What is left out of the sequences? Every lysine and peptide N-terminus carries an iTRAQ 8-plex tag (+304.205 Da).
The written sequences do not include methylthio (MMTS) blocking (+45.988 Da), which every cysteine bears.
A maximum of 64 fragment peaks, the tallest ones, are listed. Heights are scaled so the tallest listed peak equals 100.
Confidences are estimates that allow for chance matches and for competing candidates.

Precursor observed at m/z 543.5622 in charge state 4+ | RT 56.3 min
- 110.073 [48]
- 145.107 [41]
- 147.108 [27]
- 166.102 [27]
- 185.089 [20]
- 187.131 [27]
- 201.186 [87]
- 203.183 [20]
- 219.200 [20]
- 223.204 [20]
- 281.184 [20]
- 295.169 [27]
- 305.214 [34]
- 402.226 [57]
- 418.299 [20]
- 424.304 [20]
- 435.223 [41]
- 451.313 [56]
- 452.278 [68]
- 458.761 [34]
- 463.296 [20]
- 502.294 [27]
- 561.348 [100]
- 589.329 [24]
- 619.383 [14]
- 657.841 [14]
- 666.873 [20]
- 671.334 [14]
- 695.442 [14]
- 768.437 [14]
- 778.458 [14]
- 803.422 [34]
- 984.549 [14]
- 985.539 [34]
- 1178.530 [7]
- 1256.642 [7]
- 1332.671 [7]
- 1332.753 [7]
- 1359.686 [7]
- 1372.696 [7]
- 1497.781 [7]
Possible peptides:
1) FHVDISLTDFIQK - fairly confident, 90%
Mods: only the fixed ones
Monoisotopic mass: 2170.2248 Da
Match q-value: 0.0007
Source protein: Lysine--tRNA ligase (KARS1, Q15046)
Position in protein: 99-111
Fragment ions: 451.313 is y(1), 452.278 is b(1), 589.329 is b(2), 295.169 is b(2)++, 803.422 is b(4), 402.226 is b(4)++, 458.761 is b(5)++, 1332.671 is b(9), 985.539 is b(6)-H2O, 657.841 is b(9)-H2O++, 561.348 is a(2), 110.073 is Imm-H

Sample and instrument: Organism: Homo sapiens. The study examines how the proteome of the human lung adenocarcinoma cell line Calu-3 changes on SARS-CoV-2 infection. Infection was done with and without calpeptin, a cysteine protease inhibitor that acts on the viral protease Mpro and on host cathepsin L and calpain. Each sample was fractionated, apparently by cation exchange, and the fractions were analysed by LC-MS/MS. The sample: strain: Calu-3; material: cells. For digestion, trypsin was used. The measurements were made on TripleTOF 5600.